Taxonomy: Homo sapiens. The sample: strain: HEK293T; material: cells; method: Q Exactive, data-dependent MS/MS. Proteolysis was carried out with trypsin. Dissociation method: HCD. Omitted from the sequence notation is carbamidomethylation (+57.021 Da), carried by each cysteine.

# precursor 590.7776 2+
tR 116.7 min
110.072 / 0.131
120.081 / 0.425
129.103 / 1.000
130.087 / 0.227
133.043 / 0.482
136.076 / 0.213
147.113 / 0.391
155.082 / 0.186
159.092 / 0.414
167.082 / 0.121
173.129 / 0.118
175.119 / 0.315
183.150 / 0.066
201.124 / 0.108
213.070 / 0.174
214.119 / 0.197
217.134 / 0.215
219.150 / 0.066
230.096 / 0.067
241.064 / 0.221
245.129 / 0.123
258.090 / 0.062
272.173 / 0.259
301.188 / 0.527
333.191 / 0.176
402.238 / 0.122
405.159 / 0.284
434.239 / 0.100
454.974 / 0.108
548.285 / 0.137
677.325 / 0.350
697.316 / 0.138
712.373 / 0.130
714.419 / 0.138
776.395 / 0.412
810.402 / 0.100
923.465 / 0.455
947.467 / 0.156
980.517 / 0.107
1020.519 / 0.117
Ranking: {"CPFVENTWK": "99%"}
Formula: C54H77N13O15S
Calculated monoisotopic mass: 1179.5383 Da
Error: +2.0 ppm
Matched intensity: 60%
Protein's organism: Homo sapiens
Measured neutral mass: 1179.541 Da
Peaks accounted for: 120.08 Imm-F | 129.10 y1-H2O | 130.09 y1-NH3 | 133.04 a1 | 147.11 y1 | 159.09 Imm-W | 217.13 PF-CO internal | 230.10 a2 | 245.13 PF internal | 258.09 b2 | 333.19 y2 | 405.16 b3 | 434.24 y3 | 548.29 y4 | 677.33 y5 | 776.40 y6 | 923.47 y7 | 1020.52 y8